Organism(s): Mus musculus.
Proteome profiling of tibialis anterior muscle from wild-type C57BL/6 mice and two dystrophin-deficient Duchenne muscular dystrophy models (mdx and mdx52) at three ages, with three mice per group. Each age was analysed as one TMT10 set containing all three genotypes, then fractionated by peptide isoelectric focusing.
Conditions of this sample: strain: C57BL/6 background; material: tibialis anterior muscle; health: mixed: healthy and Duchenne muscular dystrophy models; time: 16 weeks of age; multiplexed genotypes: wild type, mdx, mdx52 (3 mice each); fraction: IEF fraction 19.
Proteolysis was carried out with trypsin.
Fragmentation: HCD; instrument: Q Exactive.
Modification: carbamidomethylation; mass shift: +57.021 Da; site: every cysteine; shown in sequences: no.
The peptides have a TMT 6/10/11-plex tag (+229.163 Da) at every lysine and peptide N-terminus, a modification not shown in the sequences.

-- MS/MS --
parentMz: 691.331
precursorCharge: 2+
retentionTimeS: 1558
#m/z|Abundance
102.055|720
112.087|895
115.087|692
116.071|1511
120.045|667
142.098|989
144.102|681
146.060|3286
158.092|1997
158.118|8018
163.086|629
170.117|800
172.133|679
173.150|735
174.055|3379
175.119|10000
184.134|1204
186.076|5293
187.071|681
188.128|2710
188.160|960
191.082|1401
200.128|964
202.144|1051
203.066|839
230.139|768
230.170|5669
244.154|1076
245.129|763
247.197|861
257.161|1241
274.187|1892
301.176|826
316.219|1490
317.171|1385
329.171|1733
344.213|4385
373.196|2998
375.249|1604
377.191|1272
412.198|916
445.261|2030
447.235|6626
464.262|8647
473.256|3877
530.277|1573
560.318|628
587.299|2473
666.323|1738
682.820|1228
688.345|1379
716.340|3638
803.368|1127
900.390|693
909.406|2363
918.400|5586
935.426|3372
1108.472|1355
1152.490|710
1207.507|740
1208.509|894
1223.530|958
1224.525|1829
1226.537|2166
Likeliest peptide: NEGGESDW(+3.99)VR - 90%
PTMs: oxidation to kynurenine on W8; Molecular formula: C54[13C]4H89N16[15N]O22; Calculated mass: 1380.6473 Da; Share of listed intensity explained: 55%; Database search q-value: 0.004; Protein: Titin (Ttn, A2ASS6); Protein's organism: Mus musculus; Observed mass: 1380.647 Da
Matched peaks: y1 (175.12), y2 (274.19), y3 (464.26), y5 (666.32), y8 (909.41), b1 (344.21), b2 (473.26), b3 (530.28), b4 (587.30), b5 (716.34), b6 (803.37), b7 (918.40), b8 (1108.47), y1-17 (158.09), y2-17 (257.16), y3-17 (447.24), b7-18 (900.39), a1 (316.22), a2 (445.26), a5 (688.35), precursor-17^2 (682.82), EG internal (187.07), SD internal (203.07), E immonium (102.06), R-17 immonium (112.09), whole tag (230.17)